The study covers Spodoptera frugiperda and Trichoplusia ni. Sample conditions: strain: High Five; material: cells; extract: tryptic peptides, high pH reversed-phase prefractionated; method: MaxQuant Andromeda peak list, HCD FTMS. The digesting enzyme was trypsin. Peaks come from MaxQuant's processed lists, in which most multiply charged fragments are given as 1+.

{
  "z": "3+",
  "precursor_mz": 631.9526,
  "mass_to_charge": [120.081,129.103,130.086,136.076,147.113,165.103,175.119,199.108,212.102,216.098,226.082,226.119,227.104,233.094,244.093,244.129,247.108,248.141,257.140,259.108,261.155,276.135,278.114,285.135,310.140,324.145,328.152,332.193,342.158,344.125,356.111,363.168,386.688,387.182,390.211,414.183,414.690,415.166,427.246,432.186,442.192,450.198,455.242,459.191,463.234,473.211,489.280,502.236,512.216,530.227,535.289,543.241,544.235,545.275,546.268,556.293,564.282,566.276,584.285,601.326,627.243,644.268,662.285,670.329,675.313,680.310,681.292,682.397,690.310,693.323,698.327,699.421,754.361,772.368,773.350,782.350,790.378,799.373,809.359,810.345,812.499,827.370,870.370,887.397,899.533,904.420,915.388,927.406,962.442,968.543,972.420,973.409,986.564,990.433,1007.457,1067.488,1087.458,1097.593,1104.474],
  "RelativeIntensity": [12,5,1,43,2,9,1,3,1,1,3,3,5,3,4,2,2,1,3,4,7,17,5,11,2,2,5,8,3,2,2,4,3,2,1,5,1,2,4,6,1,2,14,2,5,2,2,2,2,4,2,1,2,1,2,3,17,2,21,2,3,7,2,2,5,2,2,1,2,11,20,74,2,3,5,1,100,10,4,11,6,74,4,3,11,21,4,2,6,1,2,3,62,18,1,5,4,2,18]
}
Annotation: 120.081 imm(F), 129.103 y1-H2O, 130.086 y1-NH3, 136.076 imm(Y), 147.113 y1, 199.108 int(PE-CO), 212.102 int(NP), 216.098 int(EN-CO), 226.082 int(EN-H2O), 227.104 int(PE), 233.094 int(TM), 244.093 int(EN), 244.129 y2-NH3, 257.140 a2, 261.155 y2, 278.114 int(YN), 285.135 b2, 310.140 int(PET-H2O), 324.145 b3-H2O, 328.152 int(PET), 332.193 y3, 342.158 b3, 386.688 y7-H2O²⁺, 387.182 y7-NH3²⁺, 427.246 a4, 442.192 int(NPET), 455.242 b4, 459.191 int(PETM), 463.234 y4, 530.227 int(PETMA), 546.268 y5-H2O, 556.293 a5, 564.282 y5, 566.276 b5-H2O, 584.285 b5, 644.268 int(PETMAN), 670.329 a6, 675.313 y6-H2O, 680.310 b6-H2O, 693.323 y6, 698.327 b6, 772.368 y7-H2O, 773.350 y7-NH3, 790.378 y7, 799.373 a7, 809.359 b7-H2O, 810.345 b7-NH3, 827.370 b7, 887.397 y8-NH3, 904.420 y8, 962.442 a8, 972.420 b8-H2O, 973.409 b8-NH3, 990.433 b8, 1067.488 y9, 1087.458 b9-NH3, 1104.474 b9
Hits: {"HFGLENEYNPETMANK": "secure, 99%"}
Mods: none | Formula: C82H120N22O28S | Calculated monoisotopic mass: 1892.8363 Da | Precursor mass error: -0.2 ppm | Matched intensity: 68% | Precursor neutral mass: 1892.836 Da